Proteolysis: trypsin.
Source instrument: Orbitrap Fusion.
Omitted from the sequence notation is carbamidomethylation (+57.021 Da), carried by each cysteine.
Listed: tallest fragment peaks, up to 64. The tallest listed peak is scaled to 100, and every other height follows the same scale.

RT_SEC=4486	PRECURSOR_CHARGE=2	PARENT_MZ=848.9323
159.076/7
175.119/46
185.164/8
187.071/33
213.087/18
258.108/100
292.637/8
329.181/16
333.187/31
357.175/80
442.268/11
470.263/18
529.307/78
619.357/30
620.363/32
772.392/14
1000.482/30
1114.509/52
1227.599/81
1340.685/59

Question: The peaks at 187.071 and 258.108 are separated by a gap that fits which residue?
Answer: Gap 71.037: alanine (A), residue mass 71.037.

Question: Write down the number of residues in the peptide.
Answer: Number of residues: 16.

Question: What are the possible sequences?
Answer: N[Deamidated]AAVILNNNNEPVGTR
Certainty: very strong
Alternatives: none

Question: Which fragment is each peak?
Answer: a2 = 159.076; y1 = 175.119; b2 = 187.071; b3 = 258.108; a4 = 329.181; y3 = 333.187; b4 = 357.175; b5 = 470.263; y5 = 529.307; y7 = 772.392; y9 = 1000.482; y10 = 1114.509; y11 = 1227.599; y12 = 1340.685

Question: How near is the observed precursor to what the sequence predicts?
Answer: Taking 848.9343 as the calculated m/z, the error equals -2.3 ppm.

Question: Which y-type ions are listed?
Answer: y1, y3, y5, y7, y9, y10, y11 and y12.